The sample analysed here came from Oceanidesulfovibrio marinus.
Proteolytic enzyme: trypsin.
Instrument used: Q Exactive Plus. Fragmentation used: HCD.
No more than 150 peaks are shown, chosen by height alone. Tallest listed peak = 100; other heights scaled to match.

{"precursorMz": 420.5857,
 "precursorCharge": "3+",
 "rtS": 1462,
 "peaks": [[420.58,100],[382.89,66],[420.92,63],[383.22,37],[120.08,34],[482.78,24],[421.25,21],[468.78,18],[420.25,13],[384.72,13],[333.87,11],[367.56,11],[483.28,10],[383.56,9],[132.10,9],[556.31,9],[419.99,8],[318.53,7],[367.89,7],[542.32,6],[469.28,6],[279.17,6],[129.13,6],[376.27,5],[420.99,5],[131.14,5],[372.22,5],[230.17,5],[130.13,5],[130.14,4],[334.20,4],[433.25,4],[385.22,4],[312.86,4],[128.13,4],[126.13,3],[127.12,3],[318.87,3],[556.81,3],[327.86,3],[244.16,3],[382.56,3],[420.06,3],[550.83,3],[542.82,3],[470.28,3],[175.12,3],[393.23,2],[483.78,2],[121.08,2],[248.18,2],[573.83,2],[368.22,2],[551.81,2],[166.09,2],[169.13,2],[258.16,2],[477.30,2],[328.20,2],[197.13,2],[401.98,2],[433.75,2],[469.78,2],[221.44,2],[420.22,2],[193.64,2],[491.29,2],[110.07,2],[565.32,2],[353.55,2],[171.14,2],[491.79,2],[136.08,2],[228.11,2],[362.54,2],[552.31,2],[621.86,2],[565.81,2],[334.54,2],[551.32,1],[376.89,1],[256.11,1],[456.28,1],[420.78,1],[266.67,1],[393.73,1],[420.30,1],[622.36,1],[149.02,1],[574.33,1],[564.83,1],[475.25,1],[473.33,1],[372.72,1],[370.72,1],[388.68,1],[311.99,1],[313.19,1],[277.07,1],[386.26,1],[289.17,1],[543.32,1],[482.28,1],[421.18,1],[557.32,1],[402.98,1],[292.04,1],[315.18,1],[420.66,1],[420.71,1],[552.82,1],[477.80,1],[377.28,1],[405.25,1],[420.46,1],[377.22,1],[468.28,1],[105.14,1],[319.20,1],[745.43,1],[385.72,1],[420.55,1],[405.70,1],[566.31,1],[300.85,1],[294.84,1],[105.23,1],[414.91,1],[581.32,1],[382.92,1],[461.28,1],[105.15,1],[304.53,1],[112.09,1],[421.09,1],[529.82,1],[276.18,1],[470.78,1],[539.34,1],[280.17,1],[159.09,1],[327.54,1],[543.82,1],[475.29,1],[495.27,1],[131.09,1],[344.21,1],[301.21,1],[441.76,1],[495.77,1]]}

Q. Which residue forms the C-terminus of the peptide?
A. L/I, leucine or isoleucine.

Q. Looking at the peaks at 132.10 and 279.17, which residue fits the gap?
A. The separation is 147.07, consistent with phenylalanine (F) at residue mass 147.07.

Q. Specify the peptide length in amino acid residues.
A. Residue count: 8.

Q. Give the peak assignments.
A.
132.10	y(1) +L
279.17	y(2) +F
475.29	y(4) +PV
745.43	y(6) +NR
193.64	b(1)^2 +[+229.1629]-R
258.16	b(2)^2 +E
315.18	b(3)^2 +N
393.23	b(4)^2 +R
441.76	b(5)^2 +P
491.29	b(6)^2 +V
564.83	b(7)^2 +F
384.72	b(4)-17^2
433.25	b(5)-17^2
482.78	b(6)-17^2
556.31	b(7)-17^2
414.91	p-17^3
420.58	p^3
112.09	imm R-17
120.08	imm F
230.17	whole tag
126.13	reporter
127.12	reporter
128.13	reporter
129.13	reporter
130.13	reporter
130.14	reporter
131.14	reporter
121.08	imm F isotope
280.17	y(2) isotope
385.22	b(4)-17^2 isotope
385.72	b(4)-17^2 2nd isotope
433.75	b(5)-17^2 isotope
483.28	b(6)-17^2 isotope
483.78	b(6)-17^2 2nd isotope
491.79	b(6)^2 isotope
556.81	b(7)-17^2 isotope
557.32	b(7)-17^2 2nd isotope

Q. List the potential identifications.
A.
1. [+229.1629]-RENRPVFL, probability 99%

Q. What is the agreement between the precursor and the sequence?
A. theoretical_mz=420.5856; error=+0.3 ppm.

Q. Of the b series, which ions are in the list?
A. b1, b2, b3, b4, b5, b6 and b7.

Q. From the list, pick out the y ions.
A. y1, y2, y4 and y6.

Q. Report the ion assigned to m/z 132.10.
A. The peak at m/z 132.10 belongs to y(1), i.e. the last residue (L), charge 1+.